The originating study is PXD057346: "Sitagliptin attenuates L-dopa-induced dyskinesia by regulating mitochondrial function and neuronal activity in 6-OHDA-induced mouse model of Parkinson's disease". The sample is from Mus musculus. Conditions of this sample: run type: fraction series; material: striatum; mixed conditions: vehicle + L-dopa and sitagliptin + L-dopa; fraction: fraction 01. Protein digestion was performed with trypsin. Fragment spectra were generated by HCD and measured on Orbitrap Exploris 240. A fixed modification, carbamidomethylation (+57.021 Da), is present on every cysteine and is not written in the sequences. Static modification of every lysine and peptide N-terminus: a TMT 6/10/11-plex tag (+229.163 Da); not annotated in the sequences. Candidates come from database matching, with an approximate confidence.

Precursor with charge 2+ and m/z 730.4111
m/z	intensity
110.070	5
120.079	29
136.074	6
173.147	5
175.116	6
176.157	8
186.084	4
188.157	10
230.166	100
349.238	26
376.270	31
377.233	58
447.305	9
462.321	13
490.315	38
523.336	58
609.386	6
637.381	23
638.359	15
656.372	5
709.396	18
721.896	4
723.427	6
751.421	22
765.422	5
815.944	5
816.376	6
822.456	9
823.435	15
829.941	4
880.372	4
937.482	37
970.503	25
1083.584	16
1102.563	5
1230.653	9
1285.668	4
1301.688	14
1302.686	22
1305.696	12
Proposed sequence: FIFNADFK
Confidence: almost certain, 99%
Other candidates: none
Modifications: only the fixed ones
Backbone bonds with an ion: 7 of 7
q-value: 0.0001
Precursor neutral mass: 1458.808 Da
Order not fixed by the main ion series: none
Assigned peaks: 376.270 y1; 523.336 y2; 638.359 y3; 709.396 y4; 823.435 y5; 970.503 y6; 1083.584 y7; 377.233 b1; 490.315 b2; 637.381 b3; 751.421 b4; 822.456 b5; 937.482 b6; 349.238 a1; 462.321 a2; 609.386 a3; 723.427 a4; 721.896 p-NH3 2+; 186.084 NA internal; 120.079 imm F; 230.166 cleaved tag